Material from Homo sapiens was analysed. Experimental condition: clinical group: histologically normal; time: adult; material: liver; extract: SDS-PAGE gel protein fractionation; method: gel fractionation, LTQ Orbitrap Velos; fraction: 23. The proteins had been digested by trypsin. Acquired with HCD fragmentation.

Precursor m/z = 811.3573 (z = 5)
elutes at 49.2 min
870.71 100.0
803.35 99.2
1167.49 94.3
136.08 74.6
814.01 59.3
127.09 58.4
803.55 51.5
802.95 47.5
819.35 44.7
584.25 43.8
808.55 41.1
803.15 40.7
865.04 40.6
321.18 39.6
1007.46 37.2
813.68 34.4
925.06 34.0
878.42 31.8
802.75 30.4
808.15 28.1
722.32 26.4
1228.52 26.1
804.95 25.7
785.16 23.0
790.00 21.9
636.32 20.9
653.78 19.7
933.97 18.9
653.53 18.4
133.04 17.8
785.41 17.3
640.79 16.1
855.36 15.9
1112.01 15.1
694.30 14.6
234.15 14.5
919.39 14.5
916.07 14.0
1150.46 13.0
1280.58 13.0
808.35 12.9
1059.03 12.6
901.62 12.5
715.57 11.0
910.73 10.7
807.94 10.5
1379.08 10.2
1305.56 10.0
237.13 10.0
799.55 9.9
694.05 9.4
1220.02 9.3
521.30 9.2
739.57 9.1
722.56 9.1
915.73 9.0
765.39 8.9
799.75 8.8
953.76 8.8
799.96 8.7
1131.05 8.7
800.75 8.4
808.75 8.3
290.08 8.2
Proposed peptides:
1) [Carbamyl]-VHTEC[Carbamidomethyl]C[Carbamidomethyl]HGDLLEC[Carbamidomethyl]ADDRADLAKYIC[Carbamidomethyl]ENQDSISSK, 90%
Modified residues: carbamylation on the N-terminus, carbamidomethylation on C5, carbamidomethylation on C6, carbamidomethylation on C13 and carbamidomethylation on C25; Elemental formula: C163H258N50O63S4; Calculated mass: 4051.7405 Da; Precursor mass error: +2.4 ppm; Bond coverage: 9 of 33; Stretches of unproven order: V1-K22, N27-Q28, S30-I31, S33-K34
Fragment assignments:
870.71 100.0 = b22(3+)
803.35 99.2 = none
1167.49 94.3 = y10
136.08 74.6 = imm(Y)
814.01 59.3 = none
127.09 58.4 = none
803.55 51.5 = none
802.95 47.5 = none
819.35 44.7 = none
584.25 43.8 = y10(2+)
808.55 41.1 = none
803.15 40.7 = none
865.04 40.6 = none
321.18 39.6 = y3
1007.46 37.2 = y9
813.68 34.4 = none
925.06 34.0 = b23(3+)
878.42 31.8 = y8
802.75 30.4 = none
808.15 28.1 = none
722.32 26.4 = y12(2+)
1228.52 26.1 = none
804.95 25.7 = none
785.16 23.0 = none
790.00 21.9 = none
636.32 20.9 = y6
653.78 19.7 = none
933.97 18.9 = none
653.53 18.4 = none
133.04 17.8 = imm(C(cam))
785.41 17.3 = none
640.79 16.1 = y11(2+)
855.36 15.9 = none
1112.01 15.1 = none
694.30 14.6 = none
234.15 14.5 = y2
919.39 14.5 = none
916.07 14.0 = none
1150.46 13.0 = y10-NH3
1280.58 13.0 = y11
808.35 12.9 = none
1059.03 12.6 = none
901.62 12.5 = none
715.57 11.0 = none
910.73 10.7 = none
807.94 10.5 = none
1379.08 10.2 = none
1305.56 10.0 = b22(2+)
237.13 10.0 = none
799.55 9.9 = none
694.05 9.4 = none
1220.02 9.3 = none
521.30 9.2 = y5
739.57 9.1 = none
722.56 9.1 = none
915.73 9.0 = none
765.39 8.9 = none
799.75 8.8 = none
953.76 8.8 = none
799.96 8.7 = none
1131.05 8.7 = none
800.75 8.4 = none
808.75 8.3 = none
290.08 8.2 = none